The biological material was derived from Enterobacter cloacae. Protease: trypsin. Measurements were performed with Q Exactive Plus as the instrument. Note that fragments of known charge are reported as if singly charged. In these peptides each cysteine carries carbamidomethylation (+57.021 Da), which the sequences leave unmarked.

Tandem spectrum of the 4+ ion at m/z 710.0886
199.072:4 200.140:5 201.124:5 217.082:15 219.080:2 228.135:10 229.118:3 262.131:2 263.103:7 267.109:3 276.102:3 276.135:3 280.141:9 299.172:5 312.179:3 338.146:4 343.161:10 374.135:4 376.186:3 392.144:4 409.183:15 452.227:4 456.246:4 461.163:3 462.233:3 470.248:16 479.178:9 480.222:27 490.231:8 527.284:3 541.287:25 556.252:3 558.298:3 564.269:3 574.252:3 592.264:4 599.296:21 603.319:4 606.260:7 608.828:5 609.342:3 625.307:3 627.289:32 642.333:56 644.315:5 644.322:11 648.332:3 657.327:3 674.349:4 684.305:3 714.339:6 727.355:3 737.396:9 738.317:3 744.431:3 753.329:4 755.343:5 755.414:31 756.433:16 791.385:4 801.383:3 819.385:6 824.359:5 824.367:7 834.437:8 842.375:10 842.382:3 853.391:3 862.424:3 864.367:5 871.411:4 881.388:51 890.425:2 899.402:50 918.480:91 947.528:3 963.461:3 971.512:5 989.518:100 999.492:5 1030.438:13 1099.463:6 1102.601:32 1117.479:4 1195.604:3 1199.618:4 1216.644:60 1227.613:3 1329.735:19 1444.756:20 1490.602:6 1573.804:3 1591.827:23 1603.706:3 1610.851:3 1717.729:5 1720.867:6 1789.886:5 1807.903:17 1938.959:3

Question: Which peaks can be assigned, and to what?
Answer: 199.072 is internal SE-H2O | 200.140 is internal IN-CO | 201.124 is internal DI-CO | 217.082 is internal SE | 219.080 is internal MS | 228.135 is internal IN | 229.118 is internal DI | 262.131 is b3-H2O | 263.103 is internal FD | 267.109 is internal HE | 276.102 is internal SGM | 276.135 is internal FQ | 280.141 is b3 | 299.172 is internal NLA | 312.179 is y2 | 338.146 is internal AHE | 343.161 is internal DIN | 374.135 is internal EFD-H2O | 376.186 is internal FDI | 392.144 is internal EFD | 409.183 is b4 | 452.227 is a5 | 456.246 is internal DINL | 462.233 is internal NLAY | 470.248 is y4 | 479.178 is internal SEFD | 480.222 is b5 | 490.231 is internal FDIN | 541.287 is y5 | 599.296 is a6 | 608.828 is y11^2 | 625.307 is y6-NH3 | 627.289 is b6 | 642.333 is y6 | 727.355 is a7 | 738.317 is b7-NH3 | 755.343 is b7 | 755.414 is y7 | 824.367 is b8-H2O | 842.382 is b8 | 871.411 is a9 | 881.388 is b9-H2O | 899.402 is b9 | 918.480 is y8 | 971.512 is y9-H2O | 989.518 is y9 | 1030.438 is b10 | 1099.463 is b11-H2O | 1102.601 is y10 | 1117.479 is b11 | 1199.618 is y11-NH3 | 1216.644 is y11 | 1329.735 is y12 | 1444.756 is y13 | 1490.602 is b14-H2O | 1573.804 is y14-H2O | 1591.827 is y14 | 1717.729 is b16-H2O | 1720.867 is y15 | 1789.886 is y16-H2O | 1807.903 is y16 | 1938.959 is y17

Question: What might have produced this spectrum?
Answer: AAHEAFQSGMSEFDINLAYLTATGHR [high]

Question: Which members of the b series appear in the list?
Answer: b3, b4, b5, b6, b7, b8, b9, b10 and b11.

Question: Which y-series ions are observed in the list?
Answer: y2, y4, y5, y6, y7, y8, y9, y10, y11, y12, y13, y14, y15, y16 and y17.

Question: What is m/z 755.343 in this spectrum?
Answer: m/z 755.343, ion b7, the first 7 residues (AAHEAFQ), charge 1+.